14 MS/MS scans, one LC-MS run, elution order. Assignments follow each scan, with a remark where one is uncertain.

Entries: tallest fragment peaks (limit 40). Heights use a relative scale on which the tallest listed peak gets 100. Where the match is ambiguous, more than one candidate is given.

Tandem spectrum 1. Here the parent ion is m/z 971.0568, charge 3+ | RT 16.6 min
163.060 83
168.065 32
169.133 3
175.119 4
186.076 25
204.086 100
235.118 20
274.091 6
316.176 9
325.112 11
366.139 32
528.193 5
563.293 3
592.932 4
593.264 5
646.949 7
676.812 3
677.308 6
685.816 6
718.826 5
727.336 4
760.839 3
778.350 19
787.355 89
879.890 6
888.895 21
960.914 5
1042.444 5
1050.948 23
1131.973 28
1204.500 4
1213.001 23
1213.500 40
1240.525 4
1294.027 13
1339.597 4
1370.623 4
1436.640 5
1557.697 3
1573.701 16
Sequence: HPVNEC(cam)APYQR carrying about 1541 Da of N-glycan of unsettled composition, probable, 90%
Peak assignments: 168.065: HexNAc-2H2O, 175.119: y1, 186.076: HexNAc-H2O, 204.086: HexNAc, 235.118: b2, 316.176: b3-H2O, 366.139: HexHexNAc, 528.193: Hex2HexNAc, 563.293: y4, 592.932: Y2^3, 593.264: Y2^3 M+1, 646.949: Y3^3, 685.816: Y0^2, 787.355: Y1^2, 888.895: Y2^2, 1050.948: Y4^2, 1131.973: Y5^2, 1370.623: Y0, 1573.701: Y1

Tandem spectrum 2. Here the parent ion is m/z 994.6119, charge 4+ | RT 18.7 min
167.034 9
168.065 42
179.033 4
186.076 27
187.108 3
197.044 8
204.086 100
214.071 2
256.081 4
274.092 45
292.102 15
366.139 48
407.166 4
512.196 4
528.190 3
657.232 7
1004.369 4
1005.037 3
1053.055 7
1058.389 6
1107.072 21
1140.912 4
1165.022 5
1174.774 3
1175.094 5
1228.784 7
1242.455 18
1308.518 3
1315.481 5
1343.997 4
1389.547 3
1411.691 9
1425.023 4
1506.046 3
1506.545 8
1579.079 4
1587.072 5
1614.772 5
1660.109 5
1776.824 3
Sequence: unknown

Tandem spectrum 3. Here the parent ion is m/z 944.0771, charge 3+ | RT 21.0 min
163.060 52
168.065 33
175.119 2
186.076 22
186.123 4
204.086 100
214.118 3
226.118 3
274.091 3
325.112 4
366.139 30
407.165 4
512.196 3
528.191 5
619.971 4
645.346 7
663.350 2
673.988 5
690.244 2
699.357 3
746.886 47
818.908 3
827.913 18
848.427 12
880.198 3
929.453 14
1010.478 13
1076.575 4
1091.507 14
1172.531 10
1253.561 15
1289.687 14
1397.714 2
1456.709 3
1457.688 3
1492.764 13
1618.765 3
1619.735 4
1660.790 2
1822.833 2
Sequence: NVTAQIC(cam)IDKK with an N-glycan of about 1541 Da, composition not settled, probable, 90%
Peak assignments: 168.065: HexNAc-2H2O, 186.076: HexNAc-H2O, 186.123: a2, 204.086: HexNAc, 214.118: b2, 366.139: HexHexNAc, 528.191: Hex2HexNAc, 619.971: Y3^3, 645.346: y5-H2O, 663.350: y5, 673.988: Y4^3, 746.886: Y1^2, 848.427: Y2^2, 929.453: Y3^2, 1010.478: Y4^2, 1076.575: y9, 1091.507: Y5^2, 1289.687: Y0, 1492.764: Y1

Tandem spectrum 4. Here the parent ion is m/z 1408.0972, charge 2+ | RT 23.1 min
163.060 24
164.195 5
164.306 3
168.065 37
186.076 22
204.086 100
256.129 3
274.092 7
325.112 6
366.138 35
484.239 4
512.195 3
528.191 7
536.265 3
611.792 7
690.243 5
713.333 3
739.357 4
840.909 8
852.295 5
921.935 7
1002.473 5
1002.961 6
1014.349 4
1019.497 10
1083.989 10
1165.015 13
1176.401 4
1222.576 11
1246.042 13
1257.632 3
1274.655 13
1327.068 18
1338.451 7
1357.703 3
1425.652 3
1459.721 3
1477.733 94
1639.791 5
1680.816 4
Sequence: no confident match

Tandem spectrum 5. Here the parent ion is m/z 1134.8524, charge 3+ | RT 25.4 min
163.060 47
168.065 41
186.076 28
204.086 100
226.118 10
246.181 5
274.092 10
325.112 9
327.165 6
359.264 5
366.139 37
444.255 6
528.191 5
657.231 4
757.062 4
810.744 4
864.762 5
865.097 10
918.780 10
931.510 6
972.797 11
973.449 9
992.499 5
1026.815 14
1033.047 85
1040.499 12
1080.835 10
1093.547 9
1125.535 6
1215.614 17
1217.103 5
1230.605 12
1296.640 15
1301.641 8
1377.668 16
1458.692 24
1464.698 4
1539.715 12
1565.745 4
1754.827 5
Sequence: unknown

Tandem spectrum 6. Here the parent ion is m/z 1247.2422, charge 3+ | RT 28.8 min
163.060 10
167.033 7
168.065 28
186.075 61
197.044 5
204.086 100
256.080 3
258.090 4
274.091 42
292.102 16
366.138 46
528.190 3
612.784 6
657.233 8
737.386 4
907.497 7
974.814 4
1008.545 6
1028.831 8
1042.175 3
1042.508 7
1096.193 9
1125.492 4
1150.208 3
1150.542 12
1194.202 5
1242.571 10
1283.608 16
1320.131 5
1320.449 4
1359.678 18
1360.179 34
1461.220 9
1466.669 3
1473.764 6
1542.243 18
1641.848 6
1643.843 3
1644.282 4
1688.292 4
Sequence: unidentified

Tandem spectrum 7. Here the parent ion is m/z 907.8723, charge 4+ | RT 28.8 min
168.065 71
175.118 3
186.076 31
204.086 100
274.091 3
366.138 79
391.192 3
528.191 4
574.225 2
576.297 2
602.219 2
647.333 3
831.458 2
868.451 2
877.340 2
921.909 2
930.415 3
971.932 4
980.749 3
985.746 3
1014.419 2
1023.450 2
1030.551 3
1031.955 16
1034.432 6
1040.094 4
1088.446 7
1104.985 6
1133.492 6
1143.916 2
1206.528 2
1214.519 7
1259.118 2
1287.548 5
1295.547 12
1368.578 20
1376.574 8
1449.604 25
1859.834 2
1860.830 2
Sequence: SFDDHFQHLLN(HexNAc4Hex5Fuc1)DSER, probable, 90%
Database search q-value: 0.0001
Peak assignments: 168.065: HexNAc-2H2O, 175.118: y1, 186.076: HexNAc-H2O, 204.086: HexNAc, 366.138: HexHexNAc, 391.192: y3, 528.191: Hex2HexNAc, 574.225: a5, 602.219: b5, 877.340: b7, 930.415: Y0^2, 1031.955: Y1^2, 1104.985: Y1+Fuc^2, 1133.492: Y2^2, 1206.528: Y2+Fuc^2, 1214.519: Y3^2, 1295.547: Y4^2, 1376.574: Y5^2, 1859.834: Y0, 1860.830: Y0 M+1

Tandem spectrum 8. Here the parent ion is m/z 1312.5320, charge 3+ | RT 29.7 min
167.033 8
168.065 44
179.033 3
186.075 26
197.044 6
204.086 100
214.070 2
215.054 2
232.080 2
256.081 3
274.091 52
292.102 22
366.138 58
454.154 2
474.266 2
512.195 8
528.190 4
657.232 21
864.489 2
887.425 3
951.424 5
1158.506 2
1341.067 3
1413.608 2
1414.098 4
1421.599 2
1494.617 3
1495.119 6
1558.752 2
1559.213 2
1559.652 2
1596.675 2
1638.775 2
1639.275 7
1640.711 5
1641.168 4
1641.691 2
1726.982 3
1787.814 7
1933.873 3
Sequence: no peptide assigned

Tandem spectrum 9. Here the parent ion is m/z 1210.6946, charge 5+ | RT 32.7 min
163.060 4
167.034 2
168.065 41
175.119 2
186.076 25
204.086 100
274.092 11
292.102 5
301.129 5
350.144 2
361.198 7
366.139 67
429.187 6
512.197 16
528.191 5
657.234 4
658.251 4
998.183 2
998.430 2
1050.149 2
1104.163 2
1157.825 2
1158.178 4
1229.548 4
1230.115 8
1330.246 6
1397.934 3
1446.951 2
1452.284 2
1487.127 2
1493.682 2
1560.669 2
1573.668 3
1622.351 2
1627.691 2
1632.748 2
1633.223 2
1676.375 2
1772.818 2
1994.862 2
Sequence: no confident match

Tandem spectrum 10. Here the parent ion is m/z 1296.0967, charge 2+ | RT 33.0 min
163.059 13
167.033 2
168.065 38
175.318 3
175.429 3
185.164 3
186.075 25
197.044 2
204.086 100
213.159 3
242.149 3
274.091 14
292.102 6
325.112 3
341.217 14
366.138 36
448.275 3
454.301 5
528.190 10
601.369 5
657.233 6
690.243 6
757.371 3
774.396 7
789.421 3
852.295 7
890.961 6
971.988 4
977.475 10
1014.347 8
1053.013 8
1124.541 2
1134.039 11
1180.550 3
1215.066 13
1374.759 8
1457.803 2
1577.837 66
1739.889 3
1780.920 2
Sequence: LVQLFPNDTSLK carrying about 1216 Da of N-glycan of unsettled composition, probable, 90%
Peak assignments: 168.065: HexNAc-2H2O, 185.164: a2, 186.075: HexNAc-H2O, 204.086: HexNAc, 213.159: b2, 242.149: int QL, 341.217: b3, 366.138: HexHexNAc, 448.275: y4, 454.301: b4, 528.190: Hex2HexNAc, 601.369: b5, 757.371: y7-NH3, 774.396: y7, 789.421: Y1^2, 890.961: Y2^2, 971.988: Y3^2, 1053.013: Y4^2, 1134.039: Y5^2, 1374.759: Y0, 1577.837: Y1, 1780.920: Y2

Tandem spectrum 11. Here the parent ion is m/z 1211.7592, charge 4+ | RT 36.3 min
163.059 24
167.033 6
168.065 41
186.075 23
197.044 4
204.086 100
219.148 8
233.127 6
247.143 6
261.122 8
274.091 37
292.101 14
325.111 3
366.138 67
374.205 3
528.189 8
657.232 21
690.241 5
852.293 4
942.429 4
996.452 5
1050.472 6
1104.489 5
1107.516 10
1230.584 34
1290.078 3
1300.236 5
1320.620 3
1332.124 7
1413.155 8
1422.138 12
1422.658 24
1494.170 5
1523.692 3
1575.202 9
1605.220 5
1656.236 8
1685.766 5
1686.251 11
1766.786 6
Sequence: unassigned

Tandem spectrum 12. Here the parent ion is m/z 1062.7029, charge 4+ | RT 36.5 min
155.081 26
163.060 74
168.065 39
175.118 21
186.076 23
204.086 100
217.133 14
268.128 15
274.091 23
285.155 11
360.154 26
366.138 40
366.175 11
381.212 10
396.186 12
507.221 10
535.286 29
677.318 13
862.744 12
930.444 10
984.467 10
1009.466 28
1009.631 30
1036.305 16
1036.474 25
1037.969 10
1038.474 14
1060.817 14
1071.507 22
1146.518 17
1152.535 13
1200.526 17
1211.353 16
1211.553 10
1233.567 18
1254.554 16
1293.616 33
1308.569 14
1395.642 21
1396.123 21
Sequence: unknown

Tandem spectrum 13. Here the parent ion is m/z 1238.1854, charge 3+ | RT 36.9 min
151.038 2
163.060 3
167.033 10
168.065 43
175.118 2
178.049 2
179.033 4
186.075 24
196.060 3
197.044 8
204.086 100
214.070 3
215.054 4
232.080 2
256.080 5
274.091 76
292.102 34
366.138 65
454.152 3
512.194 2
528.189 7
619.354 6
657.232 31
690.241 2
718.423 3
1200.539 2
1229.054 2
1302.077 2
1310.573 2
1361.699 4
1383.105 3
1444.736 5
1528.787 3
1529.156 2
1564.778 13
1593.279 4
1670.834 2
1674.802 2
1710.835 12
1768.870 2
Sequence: N(HexNAc4Hex5Fuc1NeuAc2)ASEIEVPFVTR, probable, 90%
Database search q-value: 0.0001
Peak assignments: 168.065: HexNAc-2H2O, 175.118: y1, 186.075: HexNAc-H2O, 204.086: HexNAc, 274.091: NeuAc-H2O, 292.102: NeuAc, 366.138: HexHexNAc, 512.194: HexHexNAcFuc, 528.189: Hex2HexNAc, 619.354: y5, 657.232: HexHexNAcNeuAc, 718.423: y6, 1361.699: Y0, 1564.778: Y1, 1710.835: Y1+Fuc

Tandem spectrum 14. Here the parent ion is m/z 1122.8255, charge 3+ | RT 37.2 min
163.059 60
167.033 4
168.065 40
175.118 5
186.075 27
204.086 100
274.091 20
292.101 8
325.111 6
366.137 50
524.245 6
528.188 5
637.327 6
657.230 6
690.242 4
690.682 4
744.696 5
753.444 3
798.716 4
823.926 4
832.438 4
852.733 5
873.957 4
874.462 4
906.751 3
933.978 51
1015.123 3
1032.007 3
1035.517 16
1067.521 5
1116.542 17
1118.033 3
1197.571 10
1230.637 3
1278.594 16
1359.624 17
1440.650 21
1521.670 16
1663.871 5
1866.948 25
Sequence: SGIEHLFNLTLTYR plus an N-glycan near 1703 Da; its composition is open, probable, 90%
Peak assignments: 168.065: HexNAc-2H2O, 175.118: y1, 186.075: HexNAc-H2O, 204.086: HexNAc, 366.137: HexHexNAc, 524.245: b5, 528.188: Hex2HexNAc, 637.327: b6, 690.682: Y2^3, 744.696: Y3^3, 798.716: Y4^3, 832.438: Y0^2, 852.733: Y5^3, 933.978: Y1^2, 1035.517: Y2^2, 1116.542: Y3^2, 1197.571: Y4^2, 1278.594: Y5^2, 1663.871: Y0, 1866.948: Y1

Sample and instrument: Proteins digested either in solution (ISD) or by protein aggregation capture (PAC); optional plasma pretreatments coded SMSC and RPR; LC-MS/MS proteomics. Proteins were subjected to digestion with trypsin. The experiment used HCD for fragmentation.